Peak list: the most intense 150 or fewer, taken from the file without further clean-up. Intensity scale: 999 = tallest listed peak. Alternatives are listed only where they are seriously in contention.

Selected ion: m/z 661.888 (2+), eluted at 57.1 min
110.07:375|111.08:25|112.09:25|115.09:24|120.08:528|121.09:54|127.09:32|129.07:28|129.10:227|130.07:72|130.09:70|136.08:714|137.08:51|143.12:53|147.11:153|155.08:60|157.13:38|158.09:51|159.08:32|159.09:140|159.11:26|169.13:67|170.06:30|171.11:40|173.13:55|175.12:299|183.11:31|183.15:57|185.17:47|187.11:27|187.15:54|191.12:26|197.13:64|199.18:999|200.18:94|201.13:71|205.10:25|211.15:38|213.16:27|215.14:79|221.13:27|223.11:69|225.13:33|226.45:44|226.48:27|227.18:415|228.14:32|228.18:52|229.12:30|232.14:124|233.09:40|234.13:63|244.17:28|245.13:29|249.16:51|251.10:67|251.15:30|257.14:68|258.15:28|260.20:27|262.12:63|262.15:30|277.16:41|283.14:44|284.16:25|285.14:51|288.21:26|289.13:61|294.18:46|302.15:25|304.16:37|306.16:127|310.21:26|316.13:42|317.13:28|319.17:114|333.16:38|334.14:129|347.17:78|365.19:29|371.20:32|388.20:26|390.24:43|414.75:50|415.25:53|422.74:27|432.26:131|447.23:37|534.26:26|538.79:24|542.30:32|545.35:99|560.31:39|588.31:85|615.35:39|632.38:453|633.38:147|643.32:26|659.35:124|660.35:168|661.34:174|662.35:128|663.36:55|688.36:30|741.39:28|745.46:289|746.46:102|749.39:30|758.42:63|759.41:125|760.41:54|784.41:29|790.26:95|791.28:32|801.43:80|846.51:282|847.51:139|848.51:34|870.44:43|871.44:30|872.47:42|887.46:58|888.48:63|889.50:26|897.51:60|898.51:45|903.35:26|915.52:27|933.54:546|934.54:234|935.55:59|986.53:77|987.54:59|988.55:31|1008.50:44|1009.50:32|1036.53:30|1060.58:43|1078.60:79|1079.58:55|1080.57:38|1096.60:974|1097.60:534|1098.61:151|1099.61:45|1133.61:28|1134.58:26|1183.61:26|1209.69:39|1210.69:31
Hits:
  LIYSTISILGSR (confidence 99%)
Modified residues: none
Chemical formula: C60H103N15O18
Monoisotopic mass: 1321.7606 Da
Explained intensity: 58%
Cleavages seen: 11 of 11
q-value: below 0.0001
Observed mass: 1321.761 Da
Order not shown by the fragments: none
Annotated peaks: a(2) at 199.18, y(10) at 1096.60, immonium Y at 136.08, y(9) at 933.54, y(10) isotope at 1097.60, y(6) at 632.38, b(2) at 227.18, y(1) at 175.12, y(7) at 745.46, y(8) at 846.51, y(9) isotope at 934.54, y(10) 2nd isotope at 1098.61, y(6) isotope at 633.38, y(8) isotope at 847.51, y(4) at 432.26, y(3) at 319.17, y(7) isotope at 746.46, y(5) at 545.35, a(2) isotope at 200.18, int(TI) at 215.14, y(10)-H2O at 1078.60, int(IS) at 201.13, int(YS-CO) at 223.11, int(YS) at 251.10, int(TI-H2O) at 197.13, y(9) 2nd isotope at 935.55, y(10)-NH3 at 1079.58, int(IS-CO) at 173.13, int(TI-CO) at 187.15, y(8)-NH3 2+ at 415.25, int(LG-CO) at 143.12, b(2) isotope at 228.18, y(1)-NH3 at 158.09, immonium Y isotope at 137.08, int(IY-CO) at 249.16, y(8)-H2O 2+ at 414.75, y(10) 3rd isotope at 1099.61, b(3) at 390.24, int(IY) at 277.16, int(LG) at 171.11, int(YS-H2O) at 233.09, y(6)-NH3 at 615.35, b(5)-H2O at 560.31, y(11) at 1209.69, int(IS-H2O) at 183.11, y(11) isotope at 1210.69, y(2) at 262.15, int(LGS) at 258.15, y(3)-NH3 at 302.15, immonium R-NH3 at 112.09

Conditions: Proteins were digested with trypsin. The fragments were produced by HCD.